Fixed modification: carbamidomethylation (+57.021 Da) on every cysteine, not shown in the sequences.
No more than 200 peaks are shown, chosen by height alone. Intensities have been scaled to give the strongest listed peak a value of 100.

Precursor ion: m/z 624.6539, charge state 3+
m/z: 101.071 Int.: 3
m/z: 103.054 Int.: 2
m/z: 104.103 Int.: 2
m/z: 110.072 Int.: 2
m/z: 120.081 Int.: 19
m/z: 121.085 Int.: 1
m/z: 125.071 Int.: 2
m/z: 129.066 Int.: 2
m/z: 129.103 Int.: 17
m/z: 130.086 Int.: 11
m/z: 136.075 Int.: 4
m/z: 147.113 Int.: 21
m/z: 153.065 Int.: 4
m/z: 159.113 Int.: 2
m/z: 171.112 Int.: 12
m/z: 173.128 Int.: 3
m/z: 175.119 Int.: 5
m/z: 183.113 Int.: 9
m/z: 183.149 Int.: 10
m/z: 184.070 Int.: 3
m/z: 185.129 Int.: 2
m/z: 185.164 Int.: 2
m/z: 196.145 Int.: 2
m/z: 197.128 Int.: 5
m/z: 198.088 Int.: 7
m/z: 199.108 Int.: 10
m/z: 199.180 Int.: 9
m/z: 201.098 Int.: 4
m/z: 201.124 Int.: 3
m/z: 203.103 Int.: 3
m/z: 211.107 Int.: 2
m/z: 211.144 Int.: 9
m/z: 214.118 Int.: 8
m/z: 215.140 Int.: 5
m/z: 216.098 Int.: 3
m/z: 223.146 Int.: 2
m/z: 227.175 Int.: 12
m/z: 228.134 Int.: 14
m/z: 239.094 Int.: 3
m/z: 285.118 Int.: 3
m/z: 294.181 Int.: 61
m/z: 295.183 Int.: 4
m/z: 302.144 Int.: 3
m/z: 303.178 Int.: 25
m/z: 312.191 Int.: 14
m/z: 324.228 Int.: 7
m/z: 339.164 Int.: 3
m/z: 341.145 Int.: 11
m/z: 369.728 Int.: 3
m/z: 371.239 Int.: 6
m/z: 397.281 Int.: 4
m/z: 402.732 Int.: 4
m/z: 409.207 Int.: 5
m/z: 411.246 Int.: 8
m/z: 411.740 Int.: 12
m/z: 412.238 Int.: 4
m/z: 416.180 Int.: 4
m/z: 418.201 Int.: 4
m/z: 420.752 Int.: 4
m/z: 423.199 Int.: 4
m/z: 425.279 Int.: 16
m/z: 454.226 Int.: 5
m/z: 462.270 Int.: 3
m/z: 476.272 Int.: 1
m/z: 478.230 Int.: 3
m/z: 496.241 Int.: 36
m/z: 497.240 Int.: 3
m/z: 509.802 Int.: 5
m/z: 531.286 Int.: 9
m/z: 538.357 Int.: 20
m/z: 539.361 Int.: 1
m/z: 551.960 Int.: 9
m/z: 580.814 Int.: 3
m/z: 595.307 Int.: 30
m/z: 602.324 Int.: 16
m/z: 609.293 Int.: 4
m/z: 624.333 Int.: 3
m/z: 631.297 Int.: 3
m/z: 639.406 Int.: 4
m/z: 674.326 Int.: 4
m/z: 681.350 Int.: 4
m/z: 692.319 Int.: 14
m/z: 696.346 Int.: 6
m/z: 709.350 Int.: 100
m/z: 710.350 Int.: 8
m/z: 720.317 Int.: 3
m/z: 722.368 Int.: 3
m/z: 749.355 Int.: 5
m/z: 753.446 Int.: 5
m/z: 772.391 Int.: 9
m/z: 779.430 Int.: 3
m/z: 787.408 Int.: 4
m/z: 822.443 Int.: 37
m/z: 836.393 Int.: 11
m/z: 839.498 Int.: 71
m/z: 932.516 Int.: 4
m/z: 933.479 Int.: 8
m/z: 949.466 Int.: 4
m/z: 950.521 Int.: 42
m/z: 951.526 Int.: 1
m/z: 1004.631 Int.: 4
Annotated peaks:
175.119  y1
303.178  y2
418.201  y3
531.286  y4
602.324  y5
749.355  y6
836.393  y7
949.466  y8
228.134  b2
681.350  b6
772.391  y7-CH4SO
211.107  b2-NH3
101.071  immonium Q
Top hit: LNPNEIIELSM(+15.99)AIDQR 0.90
Modified residues: oxidation on M11 | Molecular formula: C79H134N22O28S | Calculated mass: 1870.9459 Da | Mass error: -3.2 ppm | Source protein: AT13609p (Dmel\CG17005, Q9VLD1) | Residues: 506-521 | Observed mass: 1870.940 Da | Residues whose order the peaks leave open: L1-N2, P3-I6, I7-E8

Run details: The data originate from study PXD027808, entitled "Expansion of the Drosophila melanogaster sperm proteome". Biological source: Drosophila melanogaster. The sample: strain: w1118; material: sperm from seminal vesicles; time: 7 days old; medium: cornmeal medium. Digested with trypsin. The data come from Q Exactive.